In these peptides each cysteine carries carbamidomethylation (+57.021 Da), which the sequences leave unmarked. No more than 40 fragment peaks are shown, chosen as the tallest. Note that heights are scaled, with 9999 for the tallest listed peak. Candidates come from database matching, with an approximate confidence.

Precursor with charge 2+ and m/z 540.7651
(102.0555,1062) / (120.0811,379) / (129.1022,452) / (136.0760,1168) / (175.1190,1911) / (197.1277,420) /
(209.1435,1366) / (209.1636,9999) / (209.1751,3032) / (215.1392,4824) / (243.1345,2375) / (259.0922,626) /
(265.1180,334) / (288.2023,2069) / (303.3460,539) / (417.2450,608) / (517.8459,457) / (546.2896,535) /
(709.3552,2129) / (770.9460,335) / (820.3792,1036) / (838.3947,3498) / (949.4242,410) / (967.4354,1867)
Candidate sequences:
- IEEYEEIR: uncertain, 50%
- LEEYEEIR: uncertain, 50%
Peak annotations under the best match:
215.1392 a2
838.3947 y6
243.1345 b2
709.3552 y5
288.2023 y2
175.1190 y1
967.4354 y7
136.0760 imm(Y)
102.0555 imm(E)
820.3792 y6-H2O
259.0922 int. EE
417.2450 y3
546.2896 y4
949.4242 y7-H2O

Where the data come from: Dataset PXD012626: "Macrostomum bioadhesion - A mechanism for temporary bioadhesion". The sample comes from Macrostomum lignano. Experimental condition: strain: DV1; material: tail tissue; extract: deglycosylated. The protein sample was treated with trypsin for digestion. The mass spectrometer used was Q Exactive, with HCD as the fragmentation method.